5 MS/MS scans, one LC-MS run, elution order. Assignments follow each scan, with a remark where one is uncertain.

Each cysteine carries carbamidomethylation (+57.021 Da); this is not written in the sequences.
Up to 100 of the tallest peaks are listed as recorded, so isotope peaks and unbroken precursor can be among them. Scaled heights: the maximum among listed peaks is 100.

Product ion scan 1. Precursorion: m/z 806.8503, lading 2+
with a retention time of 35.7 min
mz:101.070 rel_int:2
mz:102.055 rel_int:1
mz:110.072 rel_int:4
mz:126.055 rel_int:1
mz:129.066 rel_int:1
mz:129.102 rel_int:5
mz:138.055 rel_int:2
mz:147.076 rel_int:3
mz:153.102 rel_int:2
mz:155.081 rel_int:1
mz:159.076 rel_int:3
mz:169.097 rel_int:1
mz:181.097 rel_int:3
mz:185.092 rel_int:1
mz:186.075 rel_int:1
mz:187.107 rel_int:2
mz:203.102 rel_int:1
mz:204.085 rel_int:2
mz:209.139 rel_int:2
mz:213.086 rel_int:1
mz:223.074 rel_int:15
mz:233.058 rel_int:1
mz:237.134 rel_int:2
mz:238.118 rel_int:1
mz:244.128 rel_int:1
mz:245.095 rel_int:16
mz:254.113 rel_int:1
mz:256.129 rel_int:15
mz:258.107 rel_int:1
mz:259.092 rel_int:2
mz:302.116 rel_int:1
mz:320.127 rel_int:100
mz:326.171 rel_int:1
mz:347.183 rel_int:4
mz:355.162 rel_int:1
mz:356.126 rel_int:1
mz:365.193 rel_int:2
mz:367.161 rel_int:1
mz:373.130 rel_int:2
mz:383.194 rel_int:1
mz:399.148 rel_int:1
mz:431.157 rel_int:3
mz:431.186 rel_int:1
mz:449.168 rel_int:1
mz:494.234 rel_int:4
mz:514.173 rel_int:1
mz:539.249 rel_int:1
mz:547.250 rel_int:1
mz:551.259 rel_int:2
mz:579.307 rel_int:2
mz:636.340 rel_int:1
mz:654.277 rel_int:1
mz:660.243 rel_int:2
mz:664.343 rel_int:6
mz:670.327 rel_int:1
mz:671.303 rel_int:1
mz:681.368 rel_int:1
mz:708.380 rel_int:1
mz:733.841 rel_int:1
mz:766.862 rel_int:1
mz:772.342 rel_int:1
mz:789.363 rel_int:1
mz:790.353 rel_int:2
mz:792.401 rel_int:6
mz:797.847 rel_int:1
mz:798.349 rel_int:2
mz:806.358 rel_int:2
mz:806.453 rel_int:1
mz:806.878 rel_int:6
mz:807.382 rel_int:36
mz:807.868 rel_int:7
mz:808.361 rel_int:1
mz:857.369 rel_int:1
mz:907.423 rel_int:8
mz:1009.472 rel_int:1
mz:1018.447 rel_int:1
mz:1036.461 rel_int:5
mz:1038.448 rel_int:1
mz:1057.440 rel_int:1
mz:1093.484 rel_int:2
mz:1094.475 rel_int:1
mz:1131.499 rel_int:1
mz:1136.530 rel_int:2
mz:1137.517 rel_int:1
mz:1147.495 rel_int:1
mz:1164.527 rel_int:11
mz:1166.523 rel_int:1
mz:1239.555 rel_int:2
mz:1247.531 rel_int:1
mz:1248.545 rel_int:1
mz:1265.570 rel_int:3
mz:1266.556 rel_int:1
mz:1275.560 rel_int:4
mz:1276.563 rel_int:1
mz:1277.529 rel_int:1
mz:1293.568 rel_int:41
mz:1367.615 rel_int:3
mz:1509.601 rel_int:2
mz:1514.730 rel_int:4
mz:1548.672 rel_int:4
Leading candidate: HVQEGLQDEGAEPM[Oxidation]G
Match confidence: confident
Alternatives: none close
Modifications: oxidation on M14
Formula: C65H101N19O27S
Error: +1.6 ppm
Protein match: Ezrin (Ezr, P26040)
Location: 484-498
Order taken from the database: H1-V2, M14-G15
Peak identities:
101.070 → imm(Q)
102.055 → imm(E)
110.072 → imm(H)
129.066 → int. GA
159.076 → y2-CH4SO
209.139 → a2
223.074 → y2
237.134 → b2
245.095 → int. PM[Oxidation]
256.129 → y3-CH4SO
258.107 → int. QE
302.116 → y3-H2O
320.127 → y3
347.183 → b3-H2O
355.162 → int. GAEP
365.193 → b3
431.157 → y4-H2O
449.168 → y4
494.234 → b4
547.250 → b10²⁺
551.259 → b5
664.343 → b6
792.401 → b7
797.847 → precursor-H2O²⁺
907.423 → b8
1018.447 → b9-H2O
1036.461 → b9
1093.484 → b10
1136.530 → a11
1147.495 → b11-NH3
1164.527 → b11
1265.570 → a12
1275.560 → b12-H2O
1276.563 → b12-H2O iso1
1293.568 → b12

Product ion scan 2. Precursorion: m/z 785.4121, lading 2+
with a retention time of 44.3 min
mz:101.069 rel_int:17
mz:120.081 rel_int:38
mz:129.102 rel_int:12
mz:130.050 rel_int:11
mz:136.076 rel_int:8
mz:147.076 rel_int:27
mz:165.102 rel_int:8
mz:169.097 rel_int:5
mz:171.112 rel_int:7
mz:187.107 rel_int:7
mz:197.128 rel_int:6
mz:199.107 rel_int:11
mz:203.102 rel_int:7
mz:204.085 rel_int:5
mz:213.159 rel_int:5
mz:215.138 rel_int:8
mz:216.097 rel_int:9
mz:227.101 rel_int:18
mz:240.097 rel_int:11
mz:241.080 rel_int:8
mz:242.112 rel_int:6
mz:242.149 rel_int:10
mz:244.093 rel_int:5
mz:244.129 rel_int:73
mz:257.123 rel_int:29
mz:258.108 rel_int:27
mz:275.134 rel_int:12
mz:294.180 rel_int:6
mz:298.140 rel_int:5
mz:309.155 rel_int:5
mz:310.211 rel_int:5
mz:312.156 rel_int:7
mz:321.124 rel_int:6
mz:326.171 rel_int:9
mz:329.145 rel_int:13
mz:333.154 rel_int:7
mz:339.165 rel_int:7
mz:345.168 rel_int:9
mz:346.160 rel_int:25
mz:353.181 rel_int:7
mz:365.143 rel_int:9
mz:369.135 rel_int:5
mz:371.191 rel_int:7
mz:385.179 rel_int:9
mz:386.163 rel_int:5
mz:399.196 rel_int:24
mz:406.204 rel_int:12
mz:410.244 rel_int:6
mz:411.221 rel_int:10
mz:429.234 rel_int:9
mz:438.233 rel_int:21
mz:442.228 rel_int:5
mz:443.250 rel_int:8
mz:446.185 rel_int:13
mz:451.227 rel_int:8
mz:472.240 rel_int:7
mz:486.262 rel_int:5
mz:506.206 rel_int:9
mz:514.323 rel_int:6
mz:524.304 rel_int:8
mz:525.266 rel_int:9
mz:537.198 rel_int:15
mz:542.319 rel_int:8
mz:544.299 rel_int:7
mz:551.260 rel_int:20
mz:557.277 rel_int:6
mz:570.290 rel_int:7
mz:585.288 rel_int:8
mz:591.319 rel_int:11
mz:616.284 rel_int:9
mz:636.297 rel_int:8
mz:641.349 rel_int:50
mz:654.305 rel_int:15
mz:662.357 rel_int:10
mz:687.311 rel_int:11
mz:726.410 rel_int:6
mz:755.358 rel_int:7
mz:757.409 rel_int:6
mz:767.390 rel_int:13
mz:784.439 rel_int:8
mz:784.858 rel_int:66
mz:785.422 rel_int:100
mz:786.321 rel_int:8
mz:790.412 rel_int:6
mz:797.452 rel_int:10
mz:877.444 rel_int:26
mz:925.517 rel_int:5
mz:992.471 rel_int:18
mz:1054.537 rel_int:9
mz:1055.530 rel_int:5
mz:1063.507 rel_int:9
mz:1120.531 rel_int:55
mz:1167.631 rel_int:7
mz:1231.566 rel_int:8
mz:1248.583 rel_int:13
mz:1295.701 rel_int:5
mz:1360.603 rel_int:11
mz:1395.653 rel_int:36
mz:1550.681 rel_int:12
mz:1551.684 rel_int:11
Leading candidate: AQELQKVQELQQQ
Match confidence: probable
Alternatives: none close
Modifications: none
Formula: C66H112N20O24
Error: -3.9 ppm
Protein match: Myosin-14 (Myh14, Q6URW6)
Location: 879-891
Order taken from the database: A1-E3, K6-V7
Peak identities:
130.050 → y1-NH3
147.076 → y1
257.123 → y2-H2O
258.108 → y2-NH3
275.134 → y2
329.145 → b3
385.179 → y3-H2O
386.163 → y3-NH3
442.228 → b4
570.290 → b5
755.358 → y6-H2O
797.452 → b7
925.517 → b8
1054.537 → b9
1167.631 → b10
1295.701 → b11

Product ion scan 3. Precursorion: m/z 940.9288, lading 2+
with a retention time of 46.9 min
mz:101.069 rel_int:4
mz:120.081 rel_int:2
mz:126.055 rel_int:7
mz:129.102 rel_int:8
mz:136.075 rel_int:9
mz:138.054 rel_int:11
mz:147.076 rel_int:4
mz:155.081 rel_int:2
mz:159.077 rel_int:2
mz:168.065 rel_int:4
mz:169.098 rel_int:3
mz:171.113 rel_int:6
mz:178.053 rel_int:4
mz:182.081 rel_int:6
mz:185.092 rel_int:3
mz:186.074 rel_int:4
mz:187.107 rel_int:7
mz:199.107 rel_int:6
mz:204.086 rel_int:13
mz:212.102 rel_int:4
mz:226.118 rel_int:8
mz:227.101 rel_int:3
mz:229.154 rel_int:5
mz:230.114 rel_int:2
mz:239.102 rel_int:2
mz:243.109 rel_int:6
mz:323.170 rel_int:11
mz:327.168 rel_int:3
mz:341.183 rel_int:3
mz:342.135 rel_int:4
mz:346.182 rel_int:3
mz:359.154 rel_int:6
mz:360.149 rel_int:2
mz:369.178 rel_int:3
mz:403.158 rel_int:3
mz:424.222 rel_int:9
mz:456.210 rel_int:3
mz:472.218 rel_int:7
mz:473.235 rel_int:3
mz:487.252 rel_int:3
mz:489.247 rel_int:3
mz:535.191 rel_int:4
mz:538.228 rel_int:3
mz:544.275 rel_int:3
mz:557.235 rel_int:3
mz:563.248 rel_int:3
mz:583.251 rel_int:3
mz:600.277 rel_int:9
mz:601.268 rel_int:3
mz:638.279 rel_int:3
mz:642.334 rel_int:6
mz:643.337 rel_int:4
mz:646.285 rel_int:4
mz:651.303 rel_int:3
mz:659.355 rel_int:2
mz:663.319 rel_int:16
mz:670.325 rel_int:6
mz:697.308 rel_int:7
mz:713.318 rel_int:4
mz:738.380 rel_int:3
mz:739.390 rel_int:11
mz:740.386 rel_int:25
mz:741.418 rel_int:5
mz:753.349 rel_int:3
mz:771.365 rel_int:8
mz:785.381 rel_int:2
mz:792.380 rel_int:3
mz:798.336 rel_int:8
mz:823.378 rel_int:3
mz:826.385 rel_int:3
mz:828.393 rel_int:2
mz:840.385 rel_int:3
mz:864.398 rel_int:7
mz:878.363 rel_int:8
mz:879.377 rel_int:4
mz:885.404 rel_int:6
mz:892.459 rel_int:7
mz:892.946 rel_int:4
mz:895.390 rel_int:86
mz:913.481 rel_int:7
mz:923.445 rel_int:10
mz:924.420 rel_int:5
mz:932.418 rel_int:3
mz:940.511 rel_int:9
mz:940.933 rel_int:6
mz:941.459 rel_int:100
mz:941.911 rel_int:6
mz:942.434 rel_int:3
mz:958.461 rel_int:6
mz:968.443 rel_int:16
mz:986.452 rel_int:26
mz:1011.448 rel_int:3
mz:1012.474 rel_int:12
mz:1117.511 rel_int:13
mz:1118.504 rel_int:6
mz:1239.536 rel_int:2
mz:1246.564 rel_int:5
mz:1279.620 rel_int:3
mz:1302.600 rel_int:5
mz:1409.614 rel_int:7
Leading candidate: TPPQPSYSQPPYNQGGY
Match confidence: confident
Alternatives: none close
Modifications: none
Formula: C85H117N21O28
Error: +2.8 ppm
Protein match: Heterogeneous nuclear ribonucleoprotein U-like protein 1 (Hnrnpul1, Q8VDM6)
Location: 754-770
Order taken from the database: T1-P2, P3-Q4, P5-Y7, S8-Q9, P11-Y12, N13-G15
Peak identities:
101.069 → imm(Q)
136.075 → imm(Y)
171.113 → a2
182.081 → y1
199.107 → b2
239.102 → y2
243.109 → int. QGG
323.170 → int. PPQ
424.222 → b4
472.218 → int. PPYN
538.228 → y5
563.248 → int. PSYSQ
600.277 → int. PPYNQ
753.349 → b7-H2O
771.365 → b7
798.336 → y7
840.385 → b8-H2O
878.363 → y8-NH3
895.390 → y8
932.418 → precursor-NH3²⁺
958.461 → a9
968.443 → b9-H2O
986.452 → b9

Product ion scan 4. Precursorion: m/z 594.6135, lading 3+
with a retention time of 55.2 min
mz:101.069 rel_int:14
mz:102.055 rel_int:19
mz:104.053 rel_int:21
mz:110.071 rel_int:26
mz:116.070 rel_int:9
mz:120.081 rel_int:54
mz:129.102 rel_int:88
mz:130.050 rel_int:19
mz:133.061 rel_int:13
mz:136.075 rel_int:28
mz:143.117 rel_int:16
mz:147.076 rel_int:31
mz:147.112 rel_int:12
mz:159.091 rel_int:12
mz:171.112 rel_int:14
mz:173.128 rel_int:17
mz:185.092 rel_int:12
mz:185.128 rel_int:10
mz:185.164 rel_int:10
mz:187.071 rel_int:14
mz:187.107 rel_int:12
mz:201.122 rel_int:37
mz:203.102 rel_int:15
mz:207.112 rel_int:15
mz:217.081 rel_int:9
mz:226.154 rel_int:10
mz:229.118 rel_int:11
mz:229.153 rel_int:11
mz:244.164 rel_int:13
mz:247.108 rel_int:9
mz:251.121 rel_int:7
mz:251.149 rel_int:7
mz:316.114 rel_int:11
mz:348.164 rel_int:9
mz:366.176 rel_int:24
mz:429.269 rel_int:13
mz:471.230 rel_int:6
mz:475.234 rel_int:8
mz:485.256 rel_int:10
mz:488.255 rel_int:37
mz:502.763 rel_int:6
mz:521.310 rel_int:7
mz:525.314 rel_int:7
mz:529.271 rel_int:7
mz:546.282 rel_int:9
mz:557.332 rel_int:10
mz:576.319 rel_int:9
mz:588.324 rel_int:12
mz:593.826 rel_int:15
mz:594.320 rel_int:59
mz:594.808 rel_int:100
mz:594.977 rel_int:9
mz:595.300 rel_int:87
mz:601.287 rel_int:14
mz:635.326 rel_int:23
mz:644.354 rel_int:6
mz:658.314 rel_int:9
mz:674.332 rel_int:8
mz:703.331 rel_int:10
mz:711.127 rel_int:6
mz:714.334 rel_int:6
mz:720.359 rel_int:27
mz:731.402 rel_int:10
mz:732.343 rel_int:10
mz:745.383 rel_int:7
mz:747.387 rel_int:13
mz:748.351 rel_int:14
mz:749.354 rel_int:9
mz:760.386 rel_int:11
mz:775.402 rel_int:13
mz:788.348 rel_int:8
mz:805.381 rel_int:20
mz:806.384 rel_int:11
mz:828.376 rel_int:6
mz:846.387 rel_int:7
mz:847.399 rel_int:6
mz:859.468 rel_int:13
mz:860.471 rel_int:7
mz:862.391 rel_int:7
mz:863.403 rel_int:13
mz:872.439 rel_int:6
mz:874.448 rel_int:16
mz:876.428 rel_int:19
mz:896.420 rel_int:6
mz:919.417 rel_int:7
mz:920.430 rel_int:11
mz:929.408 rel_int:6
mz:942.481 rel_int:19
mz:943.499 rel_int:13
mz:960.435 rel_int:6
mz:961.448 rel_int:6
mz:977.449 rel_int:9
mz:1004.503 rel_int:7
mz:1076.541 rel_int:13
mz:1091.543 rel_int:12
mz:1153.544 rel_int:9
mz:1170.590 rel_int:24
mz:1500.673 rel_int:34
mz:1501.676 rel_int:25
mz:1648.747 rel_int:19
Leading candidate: EFNHYSKAFSQHSSL
Match confidence: probable
Alternatives: none close
Modifications: none
Formula: C80H112N22O25
Error: +1.0 ppm
Protein match: Zinc finger protein 950 (Zfp950, A0A0U1RQ46)
Location: 580-594
Order taken from the database: E1-Y5, S10-L15
Peak identities:
101.069 → imm(Q)
102.055 → a1
110.071 → imm(H)
120.081 → imm(F)
136.075 → imm(Y)
201.122 → y2-H2O
502.763 → y9²⁺
546.282 → y10²⁺
658.314 → y6
788.348 → y7-NH3
805.381 → y7
806.384 → y7 iso1
876.428 → y8
960.435 → b8-NH3
977.449 → b8
1004.503 → y9
1091.543 → y10

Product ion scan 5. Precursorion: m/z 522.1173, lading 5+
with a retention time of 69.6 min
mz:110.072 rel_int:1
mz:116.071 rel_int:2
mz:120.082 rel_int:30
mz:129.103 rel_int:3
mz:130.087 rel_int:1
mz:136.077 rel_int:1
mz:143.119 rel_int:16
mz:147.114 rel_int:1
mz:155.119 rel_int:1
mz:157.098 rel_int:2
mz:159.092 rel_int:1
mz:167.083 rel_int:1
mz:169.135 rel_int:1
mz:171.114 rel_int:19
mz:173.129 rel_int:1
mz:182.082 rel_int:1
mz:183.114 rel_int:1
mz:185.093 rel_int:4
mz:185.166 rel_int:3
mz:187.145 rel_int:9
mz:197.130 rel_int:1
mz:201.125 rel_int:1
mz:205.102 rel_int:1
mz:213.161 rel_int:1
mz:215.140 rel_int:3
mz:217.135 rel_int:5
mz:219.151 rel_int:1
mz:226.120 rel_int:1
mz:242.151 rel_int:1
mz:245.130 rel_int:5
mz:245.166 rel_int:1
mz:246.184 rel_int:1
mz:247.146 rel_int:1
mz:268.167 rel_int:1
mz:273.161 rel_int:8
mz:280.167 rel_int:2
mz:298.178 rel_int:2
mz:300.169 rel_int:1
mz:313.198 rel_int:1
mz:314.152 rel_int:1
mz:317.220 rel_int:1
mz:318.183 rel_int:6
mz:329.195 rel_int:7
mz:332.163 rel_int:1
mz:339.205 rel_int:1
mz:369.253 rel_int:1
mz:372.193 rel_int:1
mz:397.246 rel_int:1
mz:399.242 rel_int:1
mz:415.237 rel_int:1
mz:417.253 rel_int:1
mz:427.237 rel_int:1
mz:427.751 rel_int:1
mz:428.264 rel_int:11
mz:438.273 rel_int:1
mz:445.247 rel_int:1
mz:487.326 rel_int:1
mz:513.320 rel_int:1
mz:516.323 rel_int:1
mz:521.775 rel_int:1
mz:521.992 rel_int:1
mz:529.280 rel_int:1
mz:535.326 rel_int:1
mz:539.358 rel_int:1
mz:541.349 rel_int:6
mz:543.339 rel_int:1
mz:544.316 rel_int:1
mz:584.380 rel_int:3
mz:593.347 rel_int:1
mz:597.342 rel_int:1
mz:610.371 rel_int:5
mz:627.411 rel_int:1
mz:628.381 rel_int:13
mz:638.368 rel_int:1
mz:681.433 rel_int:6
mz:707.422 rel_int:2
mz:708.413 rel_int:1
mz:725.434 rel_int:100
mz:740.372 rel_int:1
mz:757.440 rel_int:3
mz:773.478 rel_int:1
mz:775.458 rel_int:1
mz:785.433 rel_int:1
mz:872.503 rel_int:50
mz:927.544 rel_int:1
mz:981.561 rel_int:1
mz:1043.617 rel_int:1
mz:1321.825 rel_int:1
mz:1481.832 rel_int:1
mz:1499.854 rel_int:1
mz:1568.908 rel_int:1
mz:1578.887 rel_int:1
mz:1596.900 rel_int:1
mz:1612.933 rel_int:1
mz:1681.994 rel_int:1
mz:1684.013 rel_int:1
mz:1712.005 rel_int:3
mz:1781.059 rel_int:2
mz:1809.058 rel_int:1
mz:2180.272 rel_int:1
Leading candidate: TLVITDKEKAEKLKQSLPPGLAVK
Match confidence: possible
Alternatives: LSLDELIRKRGTAAKGRLSVRPGI (unlikely)
Peak identities, taking the likeliest candidate:
129.103 → y1-H2O
130.087 → y1-NH3
147.114 → y1
187.145 → a2
197.130 → b2-H2O
215.140 → b2
246.184 → y2
317.220 → y3
487.326 → y5
584.380 → y6
681.433 → y7
707.422 → b19³⁺
2180.272 → y20

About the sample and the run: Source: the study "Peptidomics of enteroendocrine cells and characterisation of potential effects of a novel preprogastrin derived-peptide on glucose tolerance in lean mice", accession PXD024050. Sample organism: Mus musculus. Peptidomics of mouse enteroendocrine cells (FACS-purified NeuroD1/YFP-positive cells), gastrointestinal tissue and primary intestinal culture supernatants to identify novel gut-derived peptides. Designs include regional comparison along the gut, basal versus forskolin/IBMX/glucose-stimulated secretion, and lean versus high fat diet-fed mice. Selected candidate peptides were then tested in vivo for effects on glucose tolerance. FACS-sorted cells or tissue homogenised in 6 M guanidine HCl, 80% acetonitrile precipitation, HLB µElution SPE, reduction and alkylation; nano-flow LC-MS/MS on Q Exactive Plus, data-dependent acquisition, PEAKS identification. No enzymatic digestion preceded the measurement of these peptides.